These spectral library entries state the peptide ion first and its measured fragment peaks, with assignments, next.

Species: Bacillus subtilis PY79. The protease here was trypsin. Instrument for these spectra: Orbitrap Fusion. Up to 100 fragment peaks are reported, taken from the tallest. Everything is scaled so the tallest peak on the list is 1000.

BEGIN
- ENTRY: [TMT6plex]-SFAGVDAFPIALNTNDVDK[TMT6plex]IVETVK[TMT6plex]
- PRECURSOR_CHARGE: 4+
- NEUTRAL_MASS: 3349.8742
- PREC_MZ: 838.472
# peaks
110.0713 / 117;
120.0808 / 475 = Imm-F;
136.0755 / 101;
175.1190 / 52;
176.1597 / 57;
178.2313 / 91;
183.1493 / 282 = internal PI-CO;
188.1600 / 32;
191.0487 / 53;
199.1078 / 32;
203.1032 / 41;
211.1443 / 178 = internal PI;
227.1030 / 50;
228.1346 / 40 = internal LN;
230.1705 / 421 = intact tag;
248.1811 / 104;
259.2690 / 973;
262.1514 / 151;
272.1247 / 39 = internal GVD;
282.1817 / 203 = internal PIA;
313.2438 / 57;
317.1758 / 44;
317.2027 / 49 = b1;
319.1405 / 36;
338.1175 / 35;
343.1623 / 32 = internal AGVD;
343.2550 / 43;
376.2766 / 422 = y1;
431.1883 / 37;
464.2720 / 74 = b2;
475.3450 / 112 = y2;
529.3201 / 93;
535.3090 / 172 = b3;
570.3811 / 32;
576.3936 / 141 = y3;
592.3311 / 315 = b4;
631.2816 / 36;
640.2870 / 33;
652.4609 / 43;
663.4039 / 66 = a5;
666.3802 / 110;
669.4506 / 35;
686.4315 / 43 = y8-H2O++;
691.3995 / 218 = b5;
705.4368 / 166 = y4;
757.4685 / 45;
768.5209 / 54;
772.4778 / 35;
776.4868 / 32;
780.4210 / 124;
804.5057 / 151 = y5;
806.4273 / 882 = b6;
813.4944 / 61;
825.4646 / 42;
849.4678 / 37 = a7;
857.9655 / 40;
877.4644 / 1000 = b7;
886.5101 / 69;
910.5356 / 61;
917.5898 / 53 = y6;
996.5386 / 155 = a8;
1000.5518 / 81;
1008.5235 / 265;
1015.0894 / 43 = y14-NH3++;
1015.5733 / 90;
1024.0985 / 92;
1024.5332 / 595 = b8;
1060.1196 / 33;
1099.6223 / 33;
1112.5862 / 35;
1122.5911 / 38;
1133.5383 / 60;
1156.1796 / 38;
1176.6230 / 35;
1236.6956 / 36;
1274.8540 / 323 = y7;
1287.7057 / 33 = b11-H2O;
1360.6244 / 35;
1389.8781 / 78 = y8;
1421.8108 / 51;
1488.9451 / 211 = y9;
1536.8380 / 78;
1603.9718 / 126 = y10;
1718.0134 / 36 = y11;
1719.0165 / 110;
1732.9401 / 41;
1746.9797 / 118;
1777.9275 / 48;
1779.9139 / 67;
1802.0406 / 70 = y12-NH3;
1819.0604 / 153 = y12;
1892.0120 / 48;
1916.0875 / 182 = y13-NH3;
1933.1029 / 337 = y13;
2040.0774 / 41;
2100.2031 / 136 = y15-NH3;
2117.2239 / 311 = y15;
2230.3018 / 70 = y16;
2328.3643 / 243;
2514.3877 / 127
END
Reliability: almost certain, 99%

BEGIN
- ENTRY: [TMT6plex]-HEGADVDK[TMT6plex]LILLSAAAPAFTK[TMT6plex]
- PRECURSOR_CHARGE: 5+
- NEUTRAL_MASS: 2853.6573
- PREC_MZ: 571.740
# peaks
110.0714 / 15 = Imm-H;
120.0809 / 82 = Imm-F;
136.0756 / 13;
141.1024 / 42 = internal AP-CO;
159.0763 / 11 = internal SA;
169.0974 / 46 = internal AP;
176.1599 / 12;
181.0975 / 10;
199.1808 / 11;
230.1140 / 14 = internal SAA;
230.1706 / 128 = intact tag;
245.0958 / 13;
248.1812 / 23;
259.2666 / 205;
296.1974 / 18;
313.2447 / 11;
330.2710 / 14;
367.2305 / 24 = b1;
376.2767 / 130 = y1;
386.2611 / 16;
437.2420 / 15;
444.3029 / 16;
471.3510 / 11 = internal K[TMT6plex]L;
473.2936 / 26 = internal DK[TMT6plex];
477.3249 / 145 = y2;
487.3094 / 46;
496.2740 / 25 = b2;
499.3459 / 17;
523.7991 / 21;
537.3050 / 16;
553.2950 / 33 = b3;
558.3098 / 99;
586.3773 / 28 = internal DK[TMT6plex]L;
591.3398 / 16;
606.3839 / 20 = y3-H2O;
618.3831 / 13;
624.3340 / 34 = b4;
624.3939 / 142 = y3;
677.4201 / 16 = y4-H2O;
687.3915 / 14 = internal DVDK[TMT6plex];
695.4316 / 93 = y4;
728.3843 / 13;
739.3602 / 182 = b5;
765.4525 / 10;
774.4737 / 36 = y5-H2O;
792.4847 / 133 = y5;
799.4219 / 28;
810.4330 / 20 = a6;
838.4258 / 42 = b6;
933.6537 / 15;
953.4554 / 102 = b7;
1070.7102 / 25;
1282.7208 / 12 = a8;
1286.6395 / 11;
1292.7031 / 32 = b8-H2O;
1310.7153 / 1000 = b8;
1383.8777 / 11;
1395.8041 / 111 = a9;
1423.7993 / 736 = b9;
1508.8892 / 46 = a10;
1512.8981 / 20;
1536.8846 / 385 = b10;
1555.9021 / 38;
1621.9761 / 20 = a11;
1649.9694 / 215 = b11;
1671.0260 / 36;
1697.0057 / 22;
1714.0327 / 181;
1763.0531 / 50 = b12;
1832.0737 / 83 = b13-H2O;
1850.0839 / 25 = b13;
1903.1096 / 31 = b14-H2O;
1921.1152 / 15 = b14;
1992.1576 / 20 = b15
END
Reliability: almost certain, 99%

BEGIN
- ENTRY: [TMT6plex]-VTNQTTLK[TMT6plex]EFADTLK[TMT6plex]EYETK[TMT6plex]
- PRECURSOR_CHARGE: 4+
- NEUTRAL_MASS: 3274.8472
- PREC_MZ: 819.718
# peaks
101.0712 / 13 = Imm-Q;
110.0716 / 55;
120.0811 / 28 = Imm-F;
136.0760 / 31 = Imm-Y;
159.0921 / 12;
159.1338 / 15;
167.3003 / 11;
175.1194 / 12;
176.1602 / 48;
183.1493 / 14;
188.1602 / 32;
211.1447 / 17;
212.1037 / 12;
230.1709 / 309 = intact tag;
248.1816 / 113;
259.2685 / 1000;
295.6905 / 10;
301.2447 / 43 = a1;
315.2594 / 34;
329.2396 / 64 = b1;
343.2549 / 22;
376.2770 / 104 = y1;
386.2036 / 10;
430.2882 / 16 = b2;
447.3149 / 10;
475.3464 / 10;
477.3254 / 47 = y2;
489.3611 / 15;
505.3210 / 17;
516.3360 / 12 = a3;
560.3560 / 12;
562.3444 / 12;
591.3662 / 15;
606.3671 / 22 = y3;
628.3779 / 13 = y6++;
632.8260 / 11;
658.9227 / 12;
672.3962 / 11 = b4;
672.9193 / 20 = b8++;
675.4301 / 11;
681.7222 / 11;
690.4011 / 14;
692.4147 / 16;
741.4739 / 17;
769.4319 / 61 = y4;
772.4022 / 16;
773.4448 / 10 = b5;
792.9490 / 15 = y9++;
808.7164 / 21;
808.9610 / 15;
815.4681 / 22 = prec-NH3++++;
828.4698 / 11 = y10++;
836.4796 / 17 = b16+++;
868.8396 / 17 = y16+++;
874.4835 / 18 = b6;
881.8430 / 11;
898.4753 / 57 = y5;
932.5365 / 12;
966.5220 / 32 = y12++;
987.5668 / 20 = b7;
1001.0577 / 13;
1004.6011 / 13;
1011.5698 / 11;
1016.2386 / 13;
1016.5766 / 31;
1019.5785 / 11;
1025.5675 / 31;
1028.5764 / 16;
1049.5796 / 11;
1066.5913 / 12;
1081.6073 / 14;
1085.6588 / 16;
1087.6536 / 17;
1097.5973 / 20;
1135.6045 / 11;
1150.5625 / 25;
1312.7377 / 19;
1368.8169 / 27 = y7;
1427.7605 / 13;
1445.7853 / 12;
1469.8665 / 118 = y8;
1472.7931 / 20;
1473.8706 / 57 = b9;
1480.3024 / 22;
1592.9567 / 23 = a10;
1620.9351 / 32 = b10;
1649.8800 / 18;
1700.0200 / 26;
1802.9851 / 25 = y11;
1807.0022 / 114 = b12;
2220.2649 / 30;
2377.3806 / 48;
2502.4224 / 31;
2789.4897 / 39;
2845.5647 / 36;
2946.6270 / 83;
2960.5930 / 123;
3100.7129 / 235;
3117.7319 / 783;
3275.8611 / 952 = prec
END
Reliability: almost certain, 99%

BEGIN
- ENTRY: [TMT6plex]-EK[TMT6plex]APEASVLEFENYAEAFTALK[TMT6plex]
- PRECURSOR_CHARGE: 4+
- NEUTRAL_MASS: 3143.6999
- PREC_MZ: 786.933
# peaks
102.0551 / 25 = Imm-E;
120.0809 / 150 = Imm-F;
136.0758 / 188 = Imm-Y;
173.0923 / 18 = internal TA;
178.2314 / 56;
191.1182 / 10;
201.0872 / 27 = internal EA;
207.1129 / 11 = internal YA-CO;
226.0827 / 17 = internal EN-H2O;
230.1705 / 79 = intact tag;
231.1131 / 36 = internal FT-H2O;
235.1081 / 18 = internal YA;
243.1344 / 17 = internal LE;
244.0930 / 15 = internal EN;
248.1813 / 22;
249.1238 / 37 = internal FT;
250.1192 / 12;
259.2675 / 225;
272.1244 / 10 = internal AEA;
277.1187 / 35 = internal EF;
302.1503 / 22;
349.1516 / 11 = internal NYA;
376.2765 / 243 = y1;
391.1626 / 27 = internal FEN;
489.3608 / 261 = y2;
560.3979 / 192 = y3;
577.8375 / 14;
586.8425 / 27;
635.3765 / 10;
643.4359 / 11 = y4-H2O;
661.4460 / 197 = y4;
690.0364 / 15;
716.4720 / 17 = b2;
765.9571 / 16;
778.9494 / 26;
790.5038 / 23 = y5-H2O;
808.5143 / 114 = y5;
821.4679 / 15 = b11-H2O++;
861.5455 / 10 = y6-H2O;
879.5513 / 59 = y6;
953.0182 / 55;
985.6093 / 14 = a5;
990.5840 / 14 = y7-H2O;
1008.5936 / 39 = y7;
1013.6141 / 83 = b5;
1079.6321 / 24 = y8;
1084.6428 / 79 = b6;
1143.6796 / 24 = a7;
1153.6635 / 113 = b7-H2O;
1171.6703 / 351 = b7;
1242.7460 / 105 = a8;
1252.7316 / 103 = b8-H2O;
1270.7399 / 600 = b8;
1356.8501 / 19;
1383.8269 / 446 = b9;
1484.8768 / 54 = a10;
1512.8695 / 1000 = b10;
1631.9397 / 33 = a11;
1659.9390 / 209 = b11;
1760.9865 / 22 = a12;
1770.9773 / 18 = b12-H2O;
1788.9801 / 343 = b12;
1858.0011 / 55;
1875.0267 / 47 = a13;
1885.0109 / 81 = b13-H2O;
1903.0228 / 476 = b13;
2066.0830 / 268 = b14;
2121.1084 / 14
END
Reliability: almost certain, 99%

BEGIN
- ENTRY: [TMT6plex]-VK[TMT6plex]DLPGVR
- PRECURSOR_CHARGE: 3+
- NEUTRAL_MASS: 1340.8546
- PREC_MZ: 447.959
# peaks
110.0716 / 16;
115.0869 / 14;
116.0710 / 22;
155.0819 / 31;
158.1365 / 18;
175.1194 / 192 = y1;
176.1601 / 30;
178.2329 / 14;
188.1601 / 25;
223.1666 / 15;
230.1708 / 187 = intact tag;
248.1814 / 27;
254.1507 / 29 = internal PGV;
257.1616 / 10 = y2-NH3;
259.1881 / 10;
259.2645 / 1000;
271.1778 / 11 = y5++;
301.2446 / 36 = a1;
314.1834 / 12 = y3-NH3;
315.1675 / 48;
317.2592 / 22;
329.2396 / 34 = b1;
329.7553 / 13;
368.2306 / 14;
376.2767 / 34;
400.7657 / 19;
411.2364 / 85 = y4-NH3;
422.7692 / 14;
428.2628 / 127 = y4;
451.3033 / 12;
473.2938 / 32;
523.3375 / 25;
524.3216 / 25 = y5-NH3;
528.3673 / 18;
541.3473 / 377 = y5;
547.3691 / 12;
568.3419 / 15;
572.3613 / 27;
572.4122 / 11;
586.3786 / 13 = internal K[TMT6plex]DL;
626.3761 / 18;
643.3950 / 164;
656.3754 / 28 = y6;
672.3929 / 13;
686.4984 / 32 = b2;
703.5240 / 18;
728.4843 / 23;
729.4872 / 30;
729.5402 / 62;
756.4799 / 45;
801.5255 / 775 = b3;
811.5287 / 11;
855.5073 / 15;
856.5063 / 32;
886.6133 / 22 = a4;
895.4708 / 27;
910.5533 / 47;
914.6110 / 288 = b4;
954.5710 / 26;
967.6732 / 28;
981.6268 / 20;
1008.5868 / 33;
1009.5889 / 85;
1011.6627 / 79 = b5;
1013.6322 / 61 = y7;
1025.6117 / 215;
1027.6069 / 234;
1040.6887 / 40 = a6;
1055.6057 / 15;
1068.6808 / 381 = b6;
1112.7026 / 60;
1139.7571 / 78;
1166.7157 / 98;
1183.7357 / 464;
1212.7322 / 18;
1323.8542 / 15;
1341.8651 / 568 = prec
END
Reliability: almost certain, 99%